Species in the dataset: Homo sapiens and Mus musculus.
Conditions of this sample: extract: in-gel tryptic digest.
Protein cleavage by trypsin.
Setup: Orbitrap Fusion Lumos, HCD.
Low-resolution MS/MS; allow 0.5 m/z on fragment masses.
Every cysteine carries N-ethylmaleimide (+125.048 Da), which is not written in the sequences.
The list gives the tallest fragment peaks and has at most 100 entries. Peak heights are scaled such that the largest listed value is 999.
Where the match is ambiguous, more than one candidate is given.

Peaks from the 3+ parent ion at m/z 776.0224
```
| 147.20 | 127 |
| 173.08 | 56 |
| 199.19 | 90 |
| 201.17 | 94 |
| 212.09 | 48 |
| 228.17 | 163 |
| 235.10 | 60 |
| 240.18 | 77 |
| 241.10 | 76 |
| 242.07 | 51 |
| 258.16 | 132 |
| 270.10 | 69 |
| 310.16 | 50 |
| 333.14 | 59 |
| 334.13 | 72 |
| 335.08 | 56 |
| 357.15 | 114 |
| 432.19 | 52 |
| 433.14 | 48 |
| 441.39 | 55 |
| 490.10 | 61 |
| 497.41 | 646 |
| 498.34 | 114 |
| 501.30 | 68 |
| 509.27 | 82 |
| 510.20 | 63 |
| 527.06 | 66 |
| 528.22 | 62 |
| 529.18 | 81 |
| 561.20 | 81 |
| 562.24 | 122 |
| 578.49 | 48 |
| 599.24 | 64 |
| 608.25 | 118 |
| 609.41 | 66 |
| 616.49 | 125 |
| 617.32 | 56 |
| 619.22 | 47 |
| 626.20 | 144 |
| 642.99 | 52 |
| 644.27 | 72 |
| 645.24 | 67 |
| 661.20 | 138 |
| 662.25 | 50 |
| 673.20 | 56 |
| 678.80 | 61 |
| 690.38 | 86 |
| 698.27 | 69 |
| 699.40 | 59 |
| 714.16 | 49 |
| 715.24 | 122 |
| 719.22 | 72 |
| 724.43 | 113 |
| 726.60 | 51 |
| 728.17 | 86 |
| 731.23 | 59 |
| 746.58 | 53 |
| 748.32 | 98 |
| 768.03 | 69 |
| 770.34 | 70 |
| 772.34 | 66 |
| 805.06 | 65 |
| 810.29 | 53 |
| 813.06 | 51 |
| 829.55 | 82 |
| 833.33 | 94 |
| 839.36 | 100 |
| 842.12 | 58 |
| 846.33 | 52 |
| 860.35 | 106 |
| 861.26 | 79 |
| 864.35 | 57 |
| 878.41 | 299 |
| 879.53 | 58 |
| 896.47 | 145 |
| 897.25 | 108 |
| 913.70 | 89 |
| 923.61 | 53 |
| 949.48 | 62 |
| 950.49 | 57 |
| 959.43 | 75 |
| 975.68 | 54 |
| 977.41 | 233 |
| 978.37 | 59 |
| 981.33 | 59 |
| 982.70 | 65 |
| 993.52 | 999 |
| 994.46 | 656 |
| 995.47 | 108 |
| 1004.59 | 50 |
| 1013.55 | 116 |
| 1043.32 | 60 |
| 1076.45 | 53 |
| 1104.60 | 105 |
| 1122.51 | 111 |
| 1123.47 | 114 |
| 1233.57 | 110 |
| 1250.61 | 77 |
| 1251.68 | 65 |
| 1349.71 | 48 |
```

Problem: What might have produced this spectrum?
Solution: DGSCGVAYVVQEPGDYEVSVK
ID confidence: confident

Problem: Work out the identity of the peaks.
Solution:
147.20,y1
724.43,y6
839.36,y7
896.47,y8
993.52,y9
497.41,y9^2+
1122.51,y10
562.24,y10^2+
1250.61,y11
1349.71,y12
842.12,y15^2+
173.08,b2
644.27,b6
715.24,b7
878.41,b8
977.41,b9
1076.45,b10
228.17,y2-18
1104.60,y10-18
1233.57,y11-17
860.35,b8-18
959.43,b9-18
949.48,a9
626.20,b6-18 or y11^2+
978.37,b9 iso1
994.46,y9 iso1
1251.68,y11 iso1

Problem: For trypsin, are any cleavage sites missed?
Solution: Missed sites: 0.

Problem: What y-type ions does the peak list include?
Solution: y1, y6, y7, y8, y9, y10, y11, y12 and y15.

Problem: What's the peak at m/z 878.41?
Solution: Identity of m/z 878.41: b8 - the first 8 residues (DGSCGVAY), charge 1+.

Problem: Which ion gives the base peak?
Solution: The signal at m/z 993.52 corresponds to y9, namely the last 9 residues (PGDYEVSVK), charge 1+.